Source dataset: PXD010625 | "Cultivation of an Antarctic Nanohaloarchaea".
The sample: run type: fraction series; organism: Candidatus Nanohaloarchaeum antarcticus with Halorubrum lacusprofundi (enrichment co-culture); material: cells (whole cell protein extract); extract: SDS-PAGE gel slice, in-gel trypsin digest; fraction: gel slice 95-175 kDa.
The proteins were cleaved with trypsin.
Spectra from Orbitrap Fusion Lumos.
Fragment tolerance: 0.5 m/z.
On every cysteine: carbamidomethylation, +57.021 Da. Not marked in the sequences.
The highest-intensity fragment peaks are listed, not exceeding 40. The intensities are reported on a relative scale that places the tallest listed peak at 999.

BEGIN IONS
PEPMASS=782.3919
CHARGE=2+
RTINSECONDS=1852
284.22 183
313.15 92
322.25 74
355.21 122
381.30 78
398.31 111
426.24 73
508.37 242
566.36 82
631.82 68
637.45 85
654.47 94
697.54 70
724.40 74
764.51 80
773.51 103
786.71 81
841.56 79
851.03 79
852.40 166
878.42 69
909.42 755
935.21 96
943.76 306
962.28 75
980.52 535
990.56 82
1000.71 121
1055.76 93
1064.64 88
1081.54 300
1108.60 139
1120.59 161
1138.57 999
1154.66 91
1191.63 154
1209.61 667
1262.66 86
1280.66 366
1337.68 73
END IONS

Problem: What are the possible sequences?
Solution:
  GLLAAGTAGAGTDGEFR | 99%

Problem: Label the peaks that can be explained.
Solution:
mz,ion
284.22,b3
322.25,y2
355.21,b4
398.31,a5
426.24,b5
508.37,y4
566.36,b7-H2O
631.82,y14-H2O 2+
637.45,b8-H2O
697.54,y15 2+
724.40,y6
773.51,precursor-H2O 2+
852.40,y8
909.42,y9
980.52,y10
1081.54,y11
1120.59,y12-H2O
1138.57,y12
1191.63,y13-H2O
1209.61,y13
1262.66,y14-H2O
1280.66,y14